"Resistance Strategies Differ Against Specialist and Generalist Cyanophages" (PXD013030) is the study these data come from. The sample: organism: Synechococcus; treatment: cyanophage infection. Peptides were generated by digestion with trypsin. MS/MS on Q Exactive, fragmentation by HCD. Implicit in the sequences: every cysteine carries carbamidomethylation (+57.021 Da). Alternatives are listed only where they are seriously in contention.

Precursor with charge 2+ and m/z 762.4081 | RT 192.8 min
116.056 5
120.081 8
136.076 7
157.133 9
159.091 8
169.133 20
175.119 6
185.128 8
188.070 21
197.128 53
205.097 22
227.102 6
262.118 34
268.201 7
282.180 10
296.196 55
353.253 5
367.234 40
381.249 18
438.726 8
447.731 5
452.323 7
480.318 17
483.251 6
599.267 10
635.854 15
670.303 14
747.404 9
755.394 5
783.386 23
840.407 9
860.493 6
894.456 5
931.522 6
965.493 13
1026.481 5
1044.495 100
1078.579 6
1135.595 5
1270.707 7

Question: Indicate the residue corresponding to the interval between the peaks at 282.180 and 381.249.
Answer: Here the gap is 99.069, a match for valine (V) with its residue mass of 99.068.

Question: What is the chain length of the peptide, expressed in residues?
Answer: Length: 15 residues.

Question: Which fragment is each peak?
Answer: 205.097 -> y1 +W; 262.118 -> y2 +G; 1044.495 -> y10; 185.128 -> b2 +AI; 282.180 -> b3 +P; 381.249 -> b4 +V; 480.318 -> b5 +V; 1078.579 -> b11; 1026.481 -> y10-H2O; 931.522 -> b10-H2O; 157.133 -> a2; 353.253 -> a4; 452.323 -> a5; 296.196 -> internal-PVV; 599.267 -> internal-PPSSTE; 159.091 -> W immonium

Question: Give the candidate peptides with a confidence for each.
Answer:
1. AIPVVPPSSTEALGW - 99%

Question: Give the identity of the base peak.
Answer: That peak, m/z 1044.495, is y10: the last 10 residues (PPSSTEALGW), charge 1+.

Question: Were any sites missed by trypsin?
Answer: The peptide contains none.